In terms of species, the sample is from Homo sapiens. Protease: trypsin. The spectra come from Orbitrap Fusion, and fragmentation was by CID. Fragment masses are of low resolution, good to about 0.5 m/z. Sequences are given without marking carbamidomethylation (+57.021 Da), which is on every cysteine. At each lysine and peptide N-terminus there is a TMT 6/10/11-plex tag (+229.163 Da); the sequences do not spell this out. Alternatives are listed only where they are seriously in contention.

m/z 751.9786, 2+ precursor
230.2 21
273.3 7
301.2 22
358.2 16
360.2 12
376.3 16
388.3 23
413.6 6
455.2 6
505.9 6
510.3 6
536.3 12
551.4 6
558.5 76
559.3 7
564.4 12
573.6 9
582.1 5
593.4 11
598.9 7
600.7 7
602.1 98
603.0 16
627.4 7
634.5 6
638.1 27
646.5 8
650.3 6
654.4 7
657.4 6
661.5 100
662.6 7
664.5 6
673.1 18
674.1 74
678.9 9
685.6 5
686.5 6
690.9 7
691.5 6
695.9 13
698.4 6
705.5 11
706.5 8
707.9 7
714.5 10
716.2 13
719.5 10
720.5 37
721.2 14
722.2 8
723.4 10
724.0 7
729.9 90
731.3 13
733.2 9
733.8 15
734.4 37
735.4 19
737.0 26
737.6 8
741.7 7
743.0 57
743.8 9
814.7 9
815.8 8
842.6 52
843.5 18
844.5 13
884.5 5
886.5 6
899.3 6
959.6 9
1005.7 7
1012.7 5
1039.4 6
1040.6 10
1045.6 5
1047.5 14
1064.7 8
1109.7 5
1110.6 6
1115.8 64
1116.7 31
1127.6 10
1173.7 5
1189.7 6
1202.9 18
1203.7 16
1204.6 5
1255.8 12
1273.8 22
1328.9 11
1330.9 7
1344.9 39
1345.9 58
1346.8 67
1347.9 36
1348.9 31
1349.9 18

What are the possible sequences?
ASPKPTSK
ID confidence: very strong

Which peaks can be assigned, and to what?
a1	273.3
b1	301.2
a2	360.2
y1	376.3
b2	388.3
y6^2	558.5
y3	564.4
y7^2	602.1
y4	661.5
y4 M+1	662.6
p-H2O^2	743.0
b4	842.6
b4 M+1	843.5
a6	1012.7
b6	1040.6
b7-H2O	1109.7
y6	1115.8
y6 M+1	1116.7
b7	1127.6
y7	1202.9
y7 M+1	1203.7

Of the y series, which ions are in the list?
y1, y3, y4, y6 and y7.

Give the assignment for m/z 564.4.
The ion y3 accounts for m/z 564.4: the last 3 residues (TSK), charge 1+.